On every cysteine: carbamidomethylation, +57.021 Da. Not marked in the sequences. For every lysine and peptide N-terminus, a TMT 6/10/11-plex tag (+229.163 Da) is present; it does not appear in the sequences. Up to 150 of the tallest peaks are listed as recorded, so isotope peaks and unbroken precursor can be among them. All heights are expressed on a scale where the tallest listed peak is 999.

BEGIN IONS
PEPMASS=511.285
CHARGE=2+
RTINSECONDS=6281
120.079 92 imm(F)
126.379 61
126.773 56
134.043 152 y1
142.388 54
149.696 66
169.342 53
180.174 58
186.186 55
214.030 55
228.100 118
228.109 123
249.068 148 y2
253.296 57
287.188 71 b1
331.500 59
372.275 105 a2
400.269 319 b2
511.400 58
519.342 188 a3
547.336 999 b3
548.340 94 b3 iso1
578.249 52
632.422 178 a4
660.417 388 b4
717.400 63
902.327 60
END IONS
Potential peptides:
- GLFIIDD: near certain, 99%
Calculated mass: 1020.5695 Da
Backbone bonds with an ion: 6 of 6
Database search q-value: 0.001
Neutral mass: 1020.555 Da

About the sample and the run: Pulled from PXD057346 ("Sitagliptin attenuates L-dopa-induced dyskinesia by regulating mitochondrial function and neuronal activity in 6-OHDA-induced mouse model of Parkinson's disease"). The sample under study is from Mus musculus. Sample details: run type: fraction series; material: striatum; mixed conditions: vehicle + L-dopa and sitagliptin + L-dopa; fraction: fraction 09. Digestion enzyme: trypsin. For these measurements the instrument was Orbitrap Exploris 240 and fragmentation was done by HCD.